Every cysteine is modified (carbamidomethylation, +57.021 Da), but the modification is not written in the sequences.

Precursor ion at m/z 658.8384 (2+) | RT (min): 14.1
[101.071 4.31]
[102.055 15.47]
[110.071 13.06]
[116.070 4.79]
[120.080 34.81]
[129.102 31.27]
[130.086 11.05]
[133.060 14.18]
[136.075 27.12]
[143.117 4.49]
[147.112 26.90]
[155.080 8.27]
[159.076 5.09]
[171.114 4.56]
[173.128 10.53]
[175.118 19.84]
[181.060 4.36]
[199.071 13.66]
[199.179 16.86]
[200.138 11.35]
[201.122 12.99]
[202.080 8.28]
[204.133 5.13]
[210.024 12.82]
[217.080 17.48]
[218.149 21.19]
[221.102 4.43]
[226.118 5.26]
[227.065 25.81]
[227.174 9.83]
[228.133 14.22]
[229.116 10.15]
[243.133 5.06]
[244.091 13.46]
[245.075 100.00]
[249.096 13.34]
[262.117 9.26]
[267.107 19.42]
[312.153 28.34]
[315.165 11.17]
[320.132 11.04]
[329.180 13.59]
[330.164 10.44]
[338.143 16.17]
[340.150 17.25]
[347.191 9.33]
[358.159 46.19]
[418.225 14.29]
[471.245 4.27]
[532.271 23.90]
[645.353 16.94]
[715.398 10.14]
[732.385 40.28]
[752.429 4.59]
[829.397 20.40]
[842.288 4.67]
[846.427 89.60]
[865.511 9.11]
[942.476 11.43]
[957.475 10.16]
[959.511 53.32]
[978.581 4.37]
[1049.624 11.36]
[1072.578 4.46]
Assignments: 245.075 (b2); 846.427 (y8); 959.511 (y9); 358.159 (b3); 732.385 (y7); 129.102 (y1-H2O); 147.112 (y1); 227.065 (b2-H2O); 532.271 (y5); 218.149 (y2); 829.397 (y8-NH3); 217.080 (a2); 340.150 (b3-H2O); 645.353 (y6); 199.179 (int(IL-CO)); 102.055 (a1); 418.225 (y4); 228.133 (int(LN)); 329.180 (y3-H2O); 201.122 (y2-NH3); 942.476 (y9-NH3); 200.138 (y2-H2O); 315.165 (int(LNS)); 130.086 (y1-NH3); 330.164 (a3); 229.116 (int(DI)); 227.174 (int(IL)); 347.191 (y3); 202.080 (int(NS)); 471.245 (b4)
Candidate: EDILNSLNAEAK (firm, 99%)
Molecular formula: C55H93N15O22 | Calculated monoisotopic mass: 1315.6620 Da | Mass error: +0.2 ppm | Matched intensity: 66% | Cleavages seen: 10 of 11 | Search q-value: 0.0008 | Protein match: Dihydrolipoamide acetyltransferase component of pyruvate dehydrogenase complex (bkdC, Q54TR7) | Position in protein: 245-256 | Residues the ladder does not order: E1-D2

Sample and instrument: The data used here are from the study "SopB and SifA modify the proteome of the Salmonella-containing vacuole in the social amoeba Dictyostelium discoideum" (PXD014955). The study covers Dictyostelium discoideum and Salmonella enterica subsp. enterica serovar Typhimurium str. 14028S. Sample conditions: fraction: gel slice 5. The peptides result from digestion with trypsin. Fragment spectra were generated by HCD and measured on Q Exactive.